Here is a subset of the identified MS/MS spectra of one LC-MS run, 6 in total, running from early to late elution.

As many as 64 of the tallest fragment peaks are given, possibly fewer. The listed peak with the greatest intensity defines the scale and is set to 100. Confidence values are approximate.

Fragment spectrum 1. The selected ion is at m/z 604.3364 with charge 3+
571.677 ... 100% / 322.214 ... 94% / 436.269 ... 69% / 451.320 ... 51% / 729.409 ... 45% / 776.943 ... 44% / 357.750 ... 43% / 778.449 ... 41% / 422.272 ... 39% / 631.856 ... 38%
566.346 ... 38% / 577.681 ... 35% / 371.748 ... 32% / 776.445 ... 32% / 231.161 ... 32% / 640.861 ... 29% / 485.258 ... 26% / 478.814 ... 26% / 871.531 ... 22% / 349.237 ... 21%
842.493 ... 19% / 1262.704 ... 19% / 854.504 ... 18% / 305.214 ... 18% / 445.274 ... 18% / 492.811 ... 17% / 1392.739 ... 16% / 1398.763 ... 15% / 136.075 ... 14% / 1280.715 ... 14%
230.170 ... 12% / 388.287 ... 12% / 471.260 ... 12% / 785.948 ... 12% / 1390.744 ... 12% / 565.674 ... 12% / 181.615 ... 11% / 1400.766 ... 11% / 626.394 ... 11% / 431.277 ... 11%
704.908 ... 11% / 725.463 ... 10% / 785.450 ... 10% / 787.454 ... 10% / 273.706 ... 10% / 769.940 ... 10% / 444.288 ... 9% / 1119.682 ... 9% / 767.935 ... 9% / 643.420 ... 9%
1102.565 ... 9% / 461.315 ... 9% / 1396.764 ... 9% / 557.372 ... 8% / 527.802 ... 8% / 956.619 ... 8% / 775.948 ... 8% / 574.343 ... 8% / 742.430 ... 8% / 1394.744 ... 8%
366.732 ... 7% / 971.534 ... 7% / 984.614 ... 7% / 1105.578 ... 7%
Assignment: [TMTpro]-RLS[Phospho]VEIYDK[TMTpro] (firm, 99%)
Precursor error: -0.7 ppm
Annotated peaks: {"451.320": "y(1)", "566.346": "y(2)", "729.409": "y(3)", "842.493": "y(4)", "971.534": "y(5)", "461.315": "b(1)", "231.161": "b(1)++", "485.258": "b(5)++", "557.372": "b(2)-NH3", "643.420": "b(3)-H3PO4", "322.214": "b(3)-H3PO4++", "371.748": "b(4)-H3PO4++", "871.531": "b(5)-H3PO4", "436.269": "b(5)-H3PO4++", "984.614": "b(6)-H3PO4", "492.811": "b(6)-H3PO4++", "574.343": "b(7)-H3PO4++", "1262.704": "b(8)-H3PO4", "631.856": "b(8)-H3PO4++", "571.677": "parent-H3PO4+++", "136.075": "imm Y", "305.214": "tag ion"}

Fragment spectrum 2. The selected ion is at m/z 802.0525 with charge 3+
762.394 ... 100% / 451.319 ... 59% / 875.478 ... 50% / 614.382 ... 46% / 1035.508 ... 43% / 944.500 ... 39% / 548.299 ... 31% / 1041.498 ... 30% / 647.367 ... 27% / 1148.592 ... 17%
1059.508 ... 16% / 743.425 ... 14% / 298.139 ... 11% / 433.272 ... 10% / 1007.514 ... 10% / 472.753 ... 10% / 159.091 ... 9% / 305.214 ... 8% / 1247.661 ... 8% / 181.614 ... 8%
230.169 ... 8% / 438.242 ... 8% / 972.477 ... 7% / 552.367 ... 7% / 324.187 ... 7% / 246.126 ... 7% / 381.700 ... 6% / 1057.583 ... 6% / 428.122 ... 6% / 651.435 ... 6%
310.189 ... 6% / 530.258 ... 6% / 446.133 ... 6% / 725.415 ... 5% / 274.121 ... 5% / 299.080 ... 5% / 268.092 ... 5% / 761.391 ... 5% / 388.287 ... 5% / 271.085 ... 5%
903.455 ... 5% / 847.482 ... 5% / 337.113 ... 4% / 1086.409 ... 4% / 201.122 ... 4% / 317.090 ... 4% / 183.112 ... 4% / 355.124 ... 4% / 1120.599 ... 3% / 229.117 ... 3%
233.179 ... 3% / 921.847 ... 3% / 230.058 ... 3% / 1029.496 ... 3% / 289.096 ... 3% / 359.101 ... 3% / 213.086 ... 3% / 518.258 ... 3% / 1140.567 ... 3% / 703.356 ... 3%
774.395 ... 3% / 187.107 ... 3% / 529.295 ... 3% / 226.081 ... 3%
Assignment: [TMTpro]-QDVDLC[Carbamidomethyl]LVSS[Phospho]C[Carbamidomethyl]EYK[TMTpro] (good, 85%); else [TMTpro]-QDVDLC[Carbamidomethyl]LVS[Phospho]SC[Carbamidomethyl]EYK[TMTpro] (speculative, 10%)
Localization is not certain.
Precursor error: +0.3 ppm
Annotated peaks (best match): {"451.319": "y(1)", "614.382": "y(2)", "743.425": "y(3)", "903.455": "y(4)", "433.272": "b(1)", "548.299": "b(2)", "647.367": "b(3)", "762.394": "b(4)", "875.478": "b(5)", "1035.508": "b(6)", "1148.592": "b(7)", "1247.661": "b(8)", "725.415": "y(3)-H2O", "972.477": "y(5)-H3PO4", "1059.508": "y(6)-H3PO4", "530.258": "y(6)-H3PO4++", "847.482": "a(5)", "1007.514": "a(6)", "1120.599": "a(7)", "187.107": "internal-VS", "201.122": "internal-DL-CO", "229.117": "internal-DL", "246.126": "internal-LC[Carbamidomethyl]-CO", "274.121": "internal-LC[Carbamidomethyl]", "305.214": "tag ion"}

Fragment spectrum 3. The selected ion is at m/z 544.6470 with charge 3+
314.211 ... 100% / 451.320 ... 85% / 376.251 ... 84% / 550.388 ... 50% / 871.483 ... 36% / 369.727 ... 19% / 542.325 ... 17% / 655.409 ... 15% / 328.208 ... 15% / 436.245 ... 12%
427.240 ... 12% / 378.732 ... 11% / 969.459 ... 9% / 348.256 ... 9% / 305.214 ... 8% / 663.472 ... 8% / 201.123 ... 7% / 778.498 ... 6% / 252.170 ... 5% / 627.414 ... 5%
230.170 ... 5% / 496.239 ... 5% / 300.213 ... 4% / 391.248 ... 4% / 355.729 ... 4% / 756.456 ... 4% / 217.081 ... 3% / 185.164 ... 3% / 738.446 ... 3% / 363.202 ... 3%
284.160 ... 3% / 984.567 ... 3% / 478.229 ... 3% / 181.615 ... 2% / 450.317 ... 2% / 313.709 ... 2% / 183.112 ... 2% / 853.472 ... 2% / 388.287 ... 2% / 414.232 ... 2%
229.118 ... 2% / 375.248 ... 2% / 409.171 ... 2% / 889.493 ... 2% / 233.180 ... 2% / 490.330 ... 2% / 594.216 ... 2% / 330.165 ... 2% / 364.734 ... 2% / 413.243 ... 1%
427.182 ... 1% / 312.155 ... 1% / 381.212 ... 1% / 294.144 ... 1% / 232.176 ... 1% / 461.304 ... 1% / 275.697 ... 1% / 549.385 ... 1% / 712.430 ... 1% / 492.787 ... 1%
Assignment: [TMTpro]-APS[Phospho]LTDLVK[TMTpro] (firm, 99%)
Precursor error: -0.0 ppm
Annotated peaks: {"451.320": "y(1)", "550.388": "y(2)", "275.697": "y(2)++", "663.472": "y(3)", "778.498": "y(4)", "376.251": "b(1)", "969.459": "b(6)", "542.325": "b(3)-H3PO4", "655.409": "b(4)-H3PO4", "756.456": "b(5)-H3PO4", "871.483": "b(6)-H3PO4", "984.567": "b(7)-H3PO4", "348.256": "a(1)", "201.123": "internal-DL-CO", "217.081": "internal-TD", "229.118": "internal-DL", "312.155": "internal-LTD-H2O", "330.165": "internal-LTD", "594.216": "internal-PS[Phospho]LTD", "305.214": "tag ion"}

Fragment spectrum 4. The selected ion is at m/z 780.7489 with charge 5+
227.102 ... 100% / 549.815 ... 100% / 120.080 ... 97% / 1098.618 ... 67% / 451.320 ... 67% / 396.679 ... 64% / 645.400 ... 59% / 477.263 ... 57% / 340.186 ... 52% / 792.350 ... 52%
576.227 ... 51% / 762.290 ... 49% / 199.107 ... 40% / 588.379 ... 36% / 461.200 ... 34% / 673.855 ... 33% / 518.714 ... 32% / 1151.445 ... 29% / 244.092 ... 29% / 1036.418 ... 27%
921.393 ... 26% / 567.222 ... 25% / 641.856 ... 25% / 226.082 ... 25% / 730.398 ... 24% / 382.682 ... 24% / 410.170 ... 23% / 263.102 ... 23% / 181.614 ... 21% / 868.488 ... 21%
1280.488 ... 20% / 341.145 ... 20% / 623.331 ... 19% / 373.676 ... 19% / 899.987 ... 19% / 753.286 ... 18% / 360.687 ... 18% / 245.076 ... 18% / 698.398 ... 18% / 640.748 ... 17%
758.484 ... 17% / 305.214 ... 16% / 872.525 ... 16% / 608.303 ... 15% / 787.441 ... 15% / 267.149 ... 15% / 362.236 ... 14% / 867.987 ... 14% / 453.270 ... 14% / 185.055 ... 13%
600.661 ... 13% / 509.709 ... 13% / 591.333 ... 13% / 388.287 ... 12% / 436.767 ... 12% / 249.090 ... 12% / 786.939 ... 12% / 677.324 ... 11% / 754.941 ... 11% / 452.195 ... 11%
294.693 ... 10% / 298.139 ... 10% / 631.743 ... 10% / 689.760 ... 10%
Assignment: [TMTpro]-GDMS[Phospho]DEDDENEFFDAPEIITM[Oxidation]PENLGHK[TMTpro] (firm, 99%)
Precursor error: -0.2 ppm
Annotated peaks: {"451.320": "y(1)", "588.379": "y(2)", "294.693": "y(2)++", "645.400": "y(3)", "758.484": "y(4)", "872.525": "y(5)", "436.767": "y(5)++", "1098.618": "y(7)", "549.815": "y(7)++", "623.331": "y(8)++", "673.855": "y(9)++", "730.398": "y(10)++", "786.939": "y(11)++", "899.987": "y(13)++", "362.236": "b(1)", "477.263": "b(2)", "608.303": "b(3)", "591.333": "y(8)-CH4SO++", "641.856": "y(9)-CH4SO++", "698.398": "y(10)-CH4SO++", "754.941": "y(11)-CH4SO++", "867.987": "y(13)-CH4SO++", "677.324": "b(4)-H3PO4", "792.350": "b(5)-H3PO4", "921.393": "b(6)-H3PO4", "1036.418": "b(7)-H3PO4", "1151.445": "b(8)-H3PO4", "1280.488": "b(9)-H3PO4", "199.107": "internal-PE-CO", "226.082": "internal-EN-H2O", "227.102": "internal-PE", "244.092": "internal-EN", "245.076": "internal-DE", "249.090": "internal-TM[Oxidation]", "263.102": "internal-FD", "298.139": "internal-APE", "340.186": "internal-PEI", "341.145": "internal-PEN", "410.170": "internal-FFD", "453.270": "internal-PEII", "120.080": "imm F", "305.214": "tag ion", "787.441": "y(11)++ M+1", "868.488": "y(13)-CH4SO++ M+1"}

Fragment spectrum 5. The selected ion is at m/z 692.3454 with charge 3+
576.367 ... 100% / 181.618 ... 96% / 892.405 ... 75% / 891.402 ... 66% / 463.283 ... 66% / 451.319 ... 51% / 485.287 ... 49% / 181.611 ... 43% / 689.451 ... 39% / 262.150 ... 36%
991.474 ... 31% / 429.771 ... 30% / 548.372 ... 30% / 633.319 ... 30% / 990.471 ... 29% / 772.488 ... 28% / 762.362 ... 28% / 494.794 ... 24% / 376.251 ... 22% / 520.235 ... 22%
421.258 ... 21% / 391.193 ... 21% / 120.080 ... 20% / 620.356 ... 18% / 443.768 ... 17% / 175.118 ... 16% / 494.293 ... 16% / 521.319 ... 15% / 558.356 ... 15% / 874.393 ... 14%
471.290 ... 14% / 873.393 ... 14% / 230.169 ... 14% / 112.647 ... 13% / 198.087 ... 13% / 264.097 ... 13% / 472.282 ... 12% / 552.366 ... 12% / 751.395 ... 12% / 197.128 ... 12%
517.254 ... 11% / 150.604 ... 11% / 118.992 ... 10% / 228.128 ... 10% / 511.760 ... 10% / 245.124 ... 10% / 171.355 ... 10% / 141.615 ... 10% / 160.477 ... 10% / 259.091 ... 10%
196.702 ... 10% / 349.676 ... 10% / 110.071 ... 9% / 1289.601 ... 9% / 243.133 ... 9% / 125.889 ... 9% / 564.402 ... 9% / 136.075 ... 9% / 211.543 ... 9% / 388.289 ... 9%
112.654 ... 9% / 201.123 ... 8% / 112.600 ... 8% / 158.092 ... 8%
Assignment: [TMTpro]-ASILT[Phospho]NTVEELEESR (good, 90%); else [TMTpro]-ASILTNT[Phospho]VEELEESR (speculative, 10%)
Localization is not certain.
Precursor error: -0.6 ppm
Annotated peaks (best match): {"175.118": "y(1)", "262.150": "y(2)", "391.193": "y(3)", "520.235": "y(4)", "633.319": "y(5)", "762.362": "y(6)", "891.402": "y(7)", "990.471": "y(8)", "376.251": "b(1)", "463.283": "b(2)", "576.367": "b(3)", "689.451": "b(4)", "158.092": "y(1)-NH3", "245.124": "y(2)-NH3", "873.393": "y(7)-H2O", "558.356": "b(3)-H2O", "772.488": "b(5)-H3PO4", "548.372": "a(3)", "201.123": "internal-SI", "243.133": "internal-EL", "259.091": "internal-EE", "874.393": "y(7)-H2O M+1", "892.405": "y(7) M+1", "991.474": "y(8) M+1"}

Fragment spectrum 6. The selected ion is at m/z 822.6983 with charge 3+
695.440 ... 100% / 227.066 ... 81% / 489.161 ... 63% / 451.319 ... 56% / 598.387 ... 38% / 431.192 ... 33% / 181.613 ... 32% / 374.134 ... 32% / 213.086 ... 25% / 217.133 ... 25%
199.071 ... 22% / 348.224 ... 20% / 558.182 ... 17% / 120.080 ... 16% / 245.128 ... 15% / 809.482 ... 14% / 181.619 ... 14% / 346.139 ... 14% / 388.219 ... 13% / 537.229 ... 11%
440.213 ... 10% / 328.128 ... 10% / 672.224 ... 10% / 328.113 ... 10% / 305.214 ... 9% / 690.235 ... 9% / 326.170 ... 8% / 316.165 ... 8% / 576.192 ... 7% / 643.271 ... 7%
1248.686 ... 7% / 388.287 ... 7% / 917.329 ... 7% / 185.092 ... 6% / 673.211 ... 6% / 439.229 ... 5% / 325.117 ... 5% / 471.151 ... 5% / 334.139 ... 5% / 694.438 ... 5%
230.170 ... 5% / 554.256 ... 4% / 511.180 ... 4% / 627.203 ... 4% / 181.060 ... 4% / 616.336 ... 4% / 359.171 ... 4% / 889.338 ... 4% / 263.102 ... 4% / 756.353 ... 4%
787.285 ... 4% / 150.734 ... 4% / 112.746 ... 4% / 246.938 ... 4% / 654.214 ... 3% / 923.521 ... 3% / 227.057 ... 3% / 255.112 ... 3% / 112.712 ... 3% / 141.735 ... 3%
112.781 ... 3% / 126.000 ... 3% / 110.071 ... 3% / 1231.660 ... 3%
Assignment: [Acetyl]-S[Phospho]DFDSNPFADPDLNNPFK[TMTpro] (firm, 99%)
Precursor error: -0.7 ppm
Annotated peaks: {"451.319": "y(1)", "598.387": "y(2)", "695.440": "y(3)", "348.224": "y(3)++", "809.482": "y(4)", "923.521": "y(5)", "1248.686": "y(8)", "1231.660": "y(8)-NH3", "616.336": "y(8)-NH3++", "227.066": "b(2)-H3PO4", "374.134": "b(3)-H3PO4", "489.161": "b(4)-H3PO4", "576.192": "b(5)-H3PO4", "690.235": "b(6)-H3PO4", "787.285": "b(7)-H3PO4", "185.092": "internal-DP-CO", "213.086": "internal-DP", "217.133": "internal-PF-CO", "245.128": "internal-PF", "263.102": "internal-DF", "316.165": "internal-PFA", "326.170": "internal-PDL", "328.113": "internal-DPD", "334.139": "internal-FAD", "359.171": "internal-NPF", "431.192": "internal-PFAD", "439.229": "internal-LNNP", "440.213": "internal-PDLN", "554.256": "internal-PDLNN", "643.271": "internal-PFADPD", "120.080": "imm F", "305.214": "tag ion"}

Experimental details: The sample derives from Homo sapiens. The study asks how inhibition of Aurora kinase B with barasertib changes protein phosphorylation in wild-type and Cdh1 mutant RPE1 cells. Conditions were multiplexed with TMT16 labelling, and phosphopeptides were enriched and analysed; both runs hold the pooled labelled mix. Recorded for this sample: strain: RPE1; material: cells; tmt mix: wild type and Cdh1 mutant, barasertib and untreated. Proteolysis: trypsin. Data were collected with HCD fragmentation on Orbitrap Eclipse.